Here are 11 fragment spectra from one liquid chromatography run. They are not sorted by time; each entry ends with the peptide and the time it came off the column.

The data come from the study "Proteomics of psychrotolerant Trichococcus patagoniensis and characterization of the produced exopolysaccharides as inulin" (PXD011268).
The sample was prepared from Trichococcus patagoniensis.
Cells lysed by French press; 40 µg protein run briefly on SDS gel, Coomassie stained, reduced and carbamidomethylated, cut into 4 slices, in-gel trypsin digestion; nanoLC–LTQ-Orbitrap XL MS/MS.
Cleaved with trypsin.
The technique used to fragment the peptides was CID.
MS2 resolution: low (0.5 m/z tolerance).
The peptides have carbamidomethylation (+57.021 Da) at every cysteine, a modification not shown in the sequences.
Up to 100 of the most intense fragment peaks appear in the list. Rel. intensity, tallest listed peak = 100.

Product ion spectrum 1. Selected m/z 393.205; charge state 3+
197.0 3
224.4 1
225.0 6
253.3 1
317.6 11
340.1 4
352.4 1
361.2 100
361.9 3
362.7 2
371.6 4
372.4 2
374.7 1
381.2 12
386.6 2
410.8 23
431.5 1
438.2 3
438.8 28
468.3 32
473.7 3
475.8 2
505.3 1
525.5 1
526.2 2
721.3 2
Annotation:
317.6	y5++
361.2	y6++ +S
410.8	y7++ +V
468.3	y8++ +D
225.0	b2-H2O
340.1	b3-H2O
Candidates, best first:
* ELDVSETKEK (confident)
RT (min): 11.5

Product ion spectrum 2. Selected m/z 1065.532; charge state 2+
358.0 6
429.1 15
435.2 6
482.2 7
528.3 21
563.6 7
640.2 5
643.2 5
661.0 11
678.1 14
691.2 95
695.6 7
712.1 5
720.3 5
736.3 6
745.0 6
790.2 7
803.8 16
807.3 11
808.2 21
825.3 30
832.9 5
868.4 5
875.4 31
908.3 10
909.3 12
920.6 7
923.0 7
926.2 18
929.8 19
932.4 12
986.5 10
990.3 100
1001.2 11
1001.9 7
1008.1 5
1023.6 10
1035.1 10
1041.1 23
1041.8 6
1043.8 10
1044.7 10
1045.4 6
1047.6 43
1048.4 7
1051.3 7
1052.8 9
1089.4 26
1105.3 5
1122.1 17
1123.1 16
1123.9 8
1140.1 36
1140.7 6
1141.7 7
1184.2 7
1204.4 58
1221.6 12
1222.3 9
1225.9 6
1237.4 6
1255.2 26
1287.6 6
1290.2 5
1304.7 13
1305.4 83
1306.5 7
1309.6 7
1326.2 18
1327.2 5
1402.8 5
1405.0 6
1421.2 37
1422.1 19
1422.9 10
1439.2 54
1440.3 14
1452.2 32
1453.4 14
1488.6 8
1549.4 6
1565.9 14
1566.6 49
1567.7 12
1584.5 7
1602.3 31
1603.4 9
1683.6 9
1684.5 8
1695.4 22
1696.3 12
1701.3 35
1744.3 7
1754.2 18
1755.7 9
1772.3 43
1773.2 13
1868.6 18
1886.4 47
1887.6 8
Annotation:
358.0	y3 +NPK
429.1	y4 +A
691.2	y6 +YV
875.4	y8 +AI
990.3	y9 +D
1089.4	y10 +V
1204.4	y11 +D
1305.4	y12 +T
1566.6	y14 +NF
1695.4	y15 +E
929.8	y16++ +Y
986.5	y17++ +L
435.2	b4
678.1	b6 +EN
825.3	b7 +F
926.2	b8 +T
1041.1	b9 +D
1140.1	b10 +V
1255.2	b11 +D
1326.2	b12 +A
1439.2	b13 +I
1602.3	b14 +Y
1886.4	b17 +VAN
1549.4	y14-NH3
661.0	b6-NH3
808.2	b7-NH3
908.3	b8-H2O
909.3	b8-NH3
1122.1	b10-H2O
1237.4	b11-H2O
1584.5	b14-H2O
1683.6	b15-H2O
1868.6	b17-H2O
1306.5	y12 isotope
1327.2	b12 isotope
1440.3	b13 isotope
1567.7	y14 isotope
1603.4	b14 isotope
1696.3	y15 isotope
Candidates, best first:
* ASLYENFTDVDAIYVANPK (confident)
RT (min): 42.2

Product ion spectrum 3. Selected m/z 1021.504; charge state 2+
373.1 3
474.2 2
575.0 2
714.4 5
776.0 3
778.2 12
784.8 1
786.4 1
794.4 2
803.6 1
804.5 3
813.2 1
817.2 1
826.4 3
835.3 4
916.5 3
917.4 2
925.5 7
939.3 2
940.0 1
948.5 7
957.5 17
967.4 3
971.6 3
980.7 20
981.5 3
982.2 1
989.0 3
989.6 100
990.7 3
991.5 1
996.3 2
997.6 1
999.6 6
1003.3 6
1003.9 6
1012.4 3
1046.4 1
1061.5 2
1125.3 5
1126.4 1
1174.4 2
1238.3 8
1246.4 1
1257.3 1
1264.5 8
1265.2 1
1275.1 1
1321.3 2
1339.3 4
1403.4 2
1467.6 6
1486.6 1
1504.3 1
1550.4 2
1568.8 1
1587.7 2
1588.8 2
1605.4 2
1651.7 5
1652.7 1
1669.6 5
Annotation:
373.1	y3 +PEK
575.0	y5 +TT
804.5	y7 +TK
1264.5	y11
778.2	b7
925.5	b8 +F
996.3	b9 +A
1125.3	b10 +E
1238.3	b11 +I
1339.3	b12 +T
1467.6	b13 +K
1669.6	b15 +TT
1651.7	b15-H2O
1012.4	precursor-H2O++
1126.4	b10 isotope
Candidates, best first:
* RNM[Oxidation]TGSDFAEITKTTPEK (confident)
RT (min): 20.0

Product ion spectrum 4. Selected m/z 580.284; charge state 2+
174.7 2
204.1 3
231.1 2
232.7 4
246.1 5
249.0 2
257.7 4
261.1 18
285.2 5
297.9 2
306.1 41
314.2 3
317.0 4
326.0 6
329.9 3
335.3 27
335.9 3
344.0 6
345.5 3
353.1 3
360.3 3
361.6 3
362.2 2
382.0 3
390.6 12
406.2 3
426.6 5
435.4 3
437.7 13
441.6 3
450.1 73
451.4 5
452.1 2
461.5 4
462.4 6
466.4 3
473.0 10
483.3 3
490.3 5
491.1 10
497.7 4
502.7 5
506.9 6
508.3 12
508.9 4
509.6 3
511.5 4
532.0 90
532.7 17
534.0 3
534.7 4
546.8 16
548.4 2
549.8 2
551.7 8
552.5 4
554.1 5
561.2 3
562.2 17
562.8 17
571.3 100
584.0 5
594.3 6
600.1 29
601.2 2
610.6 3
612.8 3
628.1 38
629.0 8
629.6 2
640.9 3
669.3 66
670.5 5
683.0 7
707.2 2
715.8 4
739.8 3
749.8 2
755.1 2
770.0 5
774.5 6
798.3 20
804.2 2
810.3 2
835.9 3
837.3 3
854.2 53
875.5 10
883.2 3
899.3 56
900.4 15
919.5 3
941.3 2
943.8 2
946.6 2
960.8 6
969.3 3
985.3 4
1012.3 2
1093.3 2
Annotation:
306.1	y2 +MR
532.0	y4 +PE
669.3	y5 +H
335.3	y5++
798.3	y6 +E
899.3	y7 +T
450.1	y7++
261.1	b2 +FL
362.2	b3 +T
491.1	b4 +E
628.1	b5 +H
854.2	b7 +PE
985.3	b8 +M
390.6	y6-H2O++
707.2	b6-H2O
571.3	precursor-H2O++
629.0	b5 isotope
670.5	y5 isotope
900.4	y7 isotope
Candidates, best first:
* FLTEHPEMR (confident)
RT (min): 18.5

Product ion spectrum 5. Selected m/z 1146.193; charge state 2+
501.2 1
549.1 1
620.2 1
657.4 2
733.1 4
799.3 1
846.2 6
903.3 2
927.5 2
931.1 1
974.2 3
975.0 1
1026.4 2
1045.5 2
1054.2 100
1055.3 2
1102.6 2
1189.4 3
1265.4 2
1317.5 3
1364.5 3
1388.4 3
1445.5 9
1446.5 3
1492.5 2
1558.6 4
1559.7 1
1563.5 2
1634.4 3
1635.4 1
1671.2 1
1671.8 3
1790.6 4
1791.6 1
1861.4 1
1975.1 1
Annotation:
799.3	y9
927.5	y10 +Q
1026.4	y11 +V
1189.4	y12 +Y
1317.5	y13 +Q
1388.4	y14 +A
1445.5	y15 +G
1558.6	y16 +I
1671.8	y17 +I
1054.2	y21++
733.1	b7
846.2	b8 +I
903.3	b9 +G
974.2	b10 +A
1265.4	b12 +QY
1364.5	b13 +V
1492.5	b14 +Q
1563.5	b15 +A
1790.6	b18 +AGV
1446.5	y15 isotope
1559.7	y16 isotope
1791.6	b18 isotope
Candidates, best first:
* ALPPQIIIGAQYVQAAGVALGLK (confident)
RT (min): 57.2

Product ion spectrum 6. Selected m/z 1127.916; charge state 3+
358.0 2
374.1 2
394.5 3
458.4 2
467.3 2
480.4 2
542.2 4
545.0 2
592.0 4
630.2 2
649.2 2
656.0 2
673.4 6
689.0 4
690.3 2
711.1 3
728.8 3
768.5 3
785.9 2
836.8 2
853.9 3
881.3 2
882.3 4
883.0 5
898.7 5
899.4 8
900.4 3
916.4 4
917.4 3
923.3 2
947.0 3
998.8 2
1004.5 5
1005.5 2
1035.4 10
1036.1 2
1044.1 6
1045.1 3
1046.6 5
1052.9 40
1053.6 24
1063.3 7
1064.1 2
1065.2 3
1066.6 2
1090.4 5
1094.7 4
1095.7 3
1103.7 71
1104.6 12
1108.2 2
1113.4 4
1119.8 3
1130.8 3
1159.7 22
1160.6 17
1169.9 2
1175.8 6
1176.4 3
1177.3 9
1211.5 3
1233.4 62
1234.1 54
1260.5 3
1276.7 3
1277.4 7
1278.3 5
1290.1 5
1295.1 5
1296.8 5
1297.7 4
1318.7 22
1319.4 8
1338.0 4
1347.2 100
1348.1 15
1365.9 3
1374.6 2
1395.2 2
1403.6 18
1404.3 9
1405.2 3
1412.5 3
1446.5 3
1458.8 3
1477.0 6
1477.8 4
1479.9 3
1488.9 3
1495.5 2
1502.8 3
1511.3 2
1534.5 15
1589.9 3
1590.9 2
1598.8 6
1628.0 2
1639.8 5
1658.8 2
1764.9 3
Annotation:
1035.4	y9
853.9	y15++
882.3	y16++ +G
947.0	y17++ +E
1004.5	y18++ +D
1052.9	y19++ +P
1103.7	y20++ +T
1159.7	y21++ +I
1233.4	y22++ +F
1290.1	y23++ +I
1318.7	y24++ +G
1347.2	y25++ +G
1403.6	y26++ +I
1534.5	y28++ +NF
1598.8	y29++ +E
689.0	b6
916.4	b9 +GGI
1063.3	b10 +F
1176.4	b11 +I
1277.4	b12 +T
1374.6	b13 +P
1260.5	b12-NH3
1278.3	b12 isotope
Candidates, best first:
* NAENFIGGIFITPDEGPTIVNFPEQHILNGK (confident)
RT (min): 52.2

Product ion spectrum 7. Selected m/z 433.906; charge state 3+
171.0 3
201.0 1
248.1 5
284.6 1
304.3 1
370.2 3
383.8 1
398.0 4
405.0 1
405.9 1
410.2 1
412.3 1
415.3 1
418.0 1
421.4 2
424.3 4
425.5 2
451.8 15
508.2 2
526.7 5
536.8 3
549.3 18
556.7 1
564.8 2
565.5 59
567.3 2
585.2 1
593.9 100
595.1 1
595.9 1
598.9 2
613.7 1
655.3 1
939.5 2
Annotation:
248.1	y2 +TK
451.8	y9++
508.2	y10++ +I
536.8	y11++ +G
565.5	y12++ +G
593.9	y13++ +G
171.0	b2 +LG
398.0	b5 +GGI
526.7	b12++
370.2	a5
Candidates, best first:
* LGGGIGTRGPGETK (confident)
RT (min): 12.8

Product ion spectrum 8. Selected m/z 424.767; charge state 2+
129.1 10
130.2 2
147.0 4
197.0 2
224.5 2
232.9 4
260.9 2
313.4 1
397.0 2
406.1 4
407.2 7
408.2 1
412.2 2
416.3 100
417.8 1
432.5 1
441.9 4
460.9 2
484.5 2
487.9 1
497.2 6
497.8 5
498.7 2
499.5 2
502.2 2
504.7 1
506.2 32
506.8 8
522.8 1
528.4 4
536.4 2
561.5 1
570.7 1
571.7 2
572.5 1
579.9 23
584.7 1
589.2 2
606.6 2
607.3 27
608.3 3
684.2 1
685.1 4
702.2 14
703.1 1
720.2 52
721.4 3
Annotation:
147.0	y1 +K
407.2	y3 +FI
536.4	y4 +E
607.3	y5 +A
720.2	y6 +L
702.2	b6
129.1	y1-H2O
685.1	b6-NH3
408.2	y3 isotope
608.3	y5 isotope
703.1	b6 isotope
Candidates, best first:
* KLAEFIK (confident)
RT (min): 21.4

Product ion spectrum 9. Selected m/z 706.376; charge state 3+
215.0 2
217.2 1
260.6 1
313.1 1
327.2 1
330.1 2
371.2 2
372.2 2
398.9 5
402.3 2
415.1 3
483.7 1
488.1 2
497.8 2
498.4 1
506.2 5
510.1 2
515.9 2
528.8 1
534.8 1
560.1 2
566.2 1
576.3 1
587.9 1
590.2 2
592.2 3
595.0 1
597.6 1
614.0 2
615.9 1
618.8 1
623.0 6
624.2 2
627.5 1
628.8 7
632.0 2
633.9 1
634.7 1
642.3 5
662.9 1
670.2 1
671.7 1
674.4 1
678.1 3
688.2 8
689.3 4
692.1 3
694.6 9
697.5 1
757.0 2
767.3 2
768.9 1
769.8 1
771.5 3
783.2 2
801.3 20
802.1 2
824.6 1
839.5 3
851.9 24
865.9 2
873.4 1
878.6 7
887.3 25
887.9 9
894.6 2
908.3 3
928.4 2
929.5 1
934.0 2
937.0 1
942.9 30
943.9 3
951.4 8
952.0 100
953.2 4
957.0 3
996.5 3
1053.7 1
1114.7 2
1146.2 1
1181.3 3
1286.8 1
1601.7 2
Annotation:
801.3	y14++
851.9	y15++ +T
887.3	y16++ +A
592.2	y16+++
952.0	y17++ +E
415.1	b4
694.6	y12-H2O++
878.6	y16-H2O++
942.9	y17-H2O++
Candidates, best first:
* DVEATPVLLDAKDFDEVLK (confident)
RT (min): 45.8

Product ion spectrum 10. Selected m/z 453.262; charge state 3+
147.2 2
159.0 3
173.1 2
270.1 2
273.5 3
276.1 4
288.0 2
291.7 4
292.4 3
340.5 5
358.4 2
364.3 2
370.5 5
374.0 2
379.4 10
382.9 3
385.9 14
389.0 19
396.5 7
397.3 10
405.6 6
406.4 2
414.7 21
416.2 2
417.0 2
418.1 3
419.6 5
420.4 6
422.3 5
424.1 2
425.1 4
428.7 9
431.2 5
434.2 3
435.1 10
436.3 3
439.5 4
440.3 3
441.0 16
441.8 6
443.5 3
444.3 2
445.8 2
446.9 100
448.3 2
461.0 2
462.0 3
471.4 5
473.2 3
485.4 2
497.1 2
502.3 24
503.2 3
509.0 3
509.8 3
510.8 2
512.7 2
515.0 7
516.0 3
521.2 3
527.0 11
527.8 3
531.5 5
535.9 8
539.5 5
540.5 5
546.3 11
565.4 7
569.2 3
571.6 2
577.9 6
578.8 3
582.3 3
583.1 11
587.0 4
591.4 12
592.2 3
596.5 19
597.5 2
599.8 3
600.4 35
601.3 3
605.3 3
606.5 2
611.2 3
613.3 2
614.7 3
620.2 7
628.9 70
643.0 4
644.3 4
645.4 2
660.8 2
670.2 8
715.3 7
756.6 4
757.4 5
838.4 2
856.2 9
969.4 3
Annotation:
276.1	y2 +EK
389.0	y3 +I
502.3	y4 +I
715.3	y6 +NV
600.4	y10++
628.9	y11++ +G
288.0	b3 +TGE
515.0	b5 +QV
379.4	b7++ +KN
856.2	b8 +V
428.7	b8++
969.4	b9 +I
583.1	y5-H2O
591.4	y10-H2O++
497.1	b5-H2O
446.9	precursor-H2O+++
503.2	y4 isotope
516.0	b5 isotope
Candidates, best first:
* TGEQVKNVIIEK (confident)
RT (min): 18.2

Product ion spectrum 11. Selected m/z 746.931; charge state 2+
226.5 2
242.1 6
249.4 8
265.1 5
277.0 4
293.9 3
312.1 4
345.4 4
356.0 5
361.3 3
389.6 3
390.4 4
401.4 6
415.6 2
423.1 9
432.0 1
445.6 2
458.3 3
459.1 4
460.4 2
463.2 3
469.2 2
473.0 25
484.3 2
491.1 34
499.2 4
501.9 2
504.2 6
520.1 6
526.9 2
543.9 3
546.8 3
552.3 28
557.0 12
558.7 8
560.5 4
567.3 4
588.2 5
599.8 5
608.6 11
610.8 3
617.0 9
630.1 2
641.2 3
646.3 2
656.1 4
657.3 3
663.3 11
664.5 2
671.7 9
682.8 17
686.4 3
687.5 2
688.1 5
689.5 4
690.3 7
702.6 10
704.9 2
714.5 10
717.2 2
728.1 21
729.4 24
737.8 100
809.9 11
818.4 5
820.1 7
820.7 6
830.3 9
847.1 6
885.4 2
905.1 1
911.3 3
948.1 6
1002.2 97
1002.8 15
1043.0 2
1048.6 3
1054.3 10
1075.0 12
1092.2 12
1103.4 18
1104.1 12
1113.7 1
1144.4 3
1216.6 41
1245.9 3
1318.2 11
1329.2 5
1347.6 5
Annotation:
663.3	y5
1002.2	y8 +PEI
1103.4	y9 +T
552.3	y9++
1216.6	y10 +L
277.0	b2 +YL
491.1	b4 +LT
588.2	b5 +P
717.2	b6 +E
830.3	b7 +I
1092.2	b9 +FD
499.2	y4-NH3
646.3	y5-NH3
463.2	a4
737.8	precursor-H2O++
Candidates, best first:
* YLLTPEIFDILR (confident)
RT (min): 57.1